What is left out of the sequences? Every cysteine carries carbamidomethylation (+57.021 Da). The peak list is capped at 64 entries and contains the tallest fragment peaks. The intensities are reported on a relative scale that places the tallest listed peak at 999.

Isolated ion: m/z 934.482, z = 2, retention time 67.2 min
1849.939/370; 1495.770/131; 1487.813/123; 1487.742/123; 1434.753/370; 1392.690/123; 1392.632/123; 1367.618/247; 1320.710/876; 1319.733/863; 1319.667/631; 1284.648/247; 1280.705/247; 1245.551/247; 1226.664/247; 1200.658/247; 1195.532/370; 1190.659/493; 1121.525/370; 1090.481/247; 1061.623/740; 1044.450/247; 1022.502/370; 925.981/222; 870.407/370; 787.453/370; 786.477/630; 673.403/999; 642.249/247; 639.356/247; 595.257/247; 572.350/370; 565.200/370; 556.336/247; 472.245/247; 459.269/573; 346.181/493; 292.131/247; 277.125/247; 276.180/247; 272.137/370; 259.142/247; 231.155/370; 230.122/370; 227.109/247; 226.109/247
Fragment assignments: 346.181 -> y3 +GNR; 459.269 -> y4 +L; 572.350 -> y5 +I; 673.403 -> y6 +T; 786.477 -> y7 +I; 1061.623 -> y9 +QF; 1190.659 -> y10 +E; 272.137 -> y2-NH3; 259.142 -> b2-NH3; 1392.690 -> b12-NH3; 925.981 -> p-NH3(2+)
Candidate: KFGTDEEQFITILGNR
Posterior probability: 90%
Formula: C83H130N22O27
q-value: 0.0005
Stretches of unproven order: K1-E6, Q8-F9, G14-R16

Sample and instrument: Source species: Oncorhynchus mykiss. The sample: material: posterior intestinal mucosa; treatment: mock exposure (sterile tryptic soya broth); time: 3 days post exposure; extract: FASP tryptic digest. Peptides were produced with trypsin as the protease. These spectra were measured on TripleTOF 5600.